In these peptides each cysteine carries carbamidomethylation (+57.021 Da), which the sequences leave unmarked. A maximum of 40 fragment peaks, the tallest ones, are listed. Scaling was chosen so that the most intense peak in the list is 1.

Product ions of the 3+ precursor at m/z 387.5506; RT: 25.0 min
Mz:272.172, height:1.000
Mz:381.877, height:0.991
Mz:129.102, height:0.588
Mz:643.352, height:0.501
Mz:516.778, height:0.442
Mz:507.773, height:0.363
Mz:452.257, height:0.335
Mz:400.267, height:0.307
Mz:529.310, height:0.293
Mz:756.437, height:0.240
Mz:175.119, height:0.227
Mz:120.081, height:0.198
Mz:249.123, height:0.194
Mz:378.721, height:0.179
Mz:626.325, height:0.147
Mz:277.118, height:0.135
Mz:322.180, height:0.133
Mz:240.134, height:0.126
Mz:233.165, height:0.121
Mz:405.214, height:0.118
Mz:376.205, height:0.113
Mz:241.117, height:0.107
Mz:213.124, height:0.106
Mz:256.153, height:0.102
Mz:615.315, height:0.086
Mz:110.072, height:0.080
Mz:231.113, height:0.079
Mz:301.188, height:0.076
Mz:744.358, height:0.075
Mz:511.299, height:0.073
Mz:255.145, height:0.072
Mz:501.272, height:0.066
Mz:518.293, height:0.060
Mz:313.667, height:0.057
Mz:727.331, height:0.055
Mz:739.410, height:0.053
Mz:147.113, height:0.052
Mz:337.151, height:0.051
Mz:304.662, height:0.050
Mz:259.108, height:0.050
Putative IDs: {"KEFLNEKPR": "99%"}
Formula: C52H85N15O15
Calculated mass: 1159.6350 Da
Mass error: -4.3 ppm
Bonds covered: 8 of 8
Protein match: Protein kinase C theta type (PRKCQ, Q04759)
Taxon: Homo sapiens
Neutral mass: 1159.630 Da
Order not fixed by the main ion series: none
Fragment matches:
Mz:272.172, height:1.000, ann:y2
Mz:381.877, height:0.991, ann:precursor-NH3+++
Mz:129.102, height:0.588, ann:n/a
Mz:643.352, height:0.501, ann:y5
Mz:516.778, height:0.442, ann:y8++
Mz:507.773, height:0.363, ann:y8-H2O++
Mz:452.257, height:0.335, ann:y7++
Mz:400.267, height:0.307, ann:y3
Mz:529.310, height:0.293, ann:y4
Mz:756.437, height:0.240, ann:y6
Mz:175.119, height:0.227, ann:y1
Mz:120.081, height:0.198, ann:F immonium
Mz:249.123, height:0.194, ann:int EF-CO
Mz:378.721, height:0.179, ann:y6++
Mz:626.325, height:0.147, ann:y5-NH3
Mz:277.118, height:0.135, ann:int EF
Mz:322.180, height:0.133, ann:y5++
Mz:240.134, height:0.126, ann:b2-H2O
Mz:233.165, height:0.121, ann:n/a
Mz:405.214, height:0.118, ann:b3
Mz:376.205, height:0.113, ann:n/a
Mz:241.117, height:0.107, ann:b2-NH3
Mz:213.124, height:0.106, ann:n/a
Mz:256.153, height:0.102, ann:y4-H2O++
Mz:615.315, height:0.086, ann:b5-NH3
Mz:110.072, height:0.080, ann:n/a
Mz:231.113, height:0.079, ann:n/a
Mz:301.188, height:0.076, ann:n/a
Mz:744.358, height:0.075, ann:b6-NH3
Mz:511.299, height:0.073, ann:y4-H2O
Mz:255.145, height:0.072, ann:y2-NH3
Mz:501.272, height:0.066, ann:b4-NH3
Mz:518.293, height:0.060, ann:b4
Mz:313.667, height:0.057, ann:y5-NH3++
Mz:727.331, height:0.055, ann:n/a
Mz:739.410, height:0.053, ann:y6-NH3
Mz:147.113, height:0.052, ann:n/a
Mz:337.151, height:0.051, ann:n/a
Mz:304.662, height:0.050, ann:n/a
Mz:259.108, height:0.050, ann:int EF-H2O

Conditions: The sample derives from Homo sapiens. The method of fragmentation was HCD.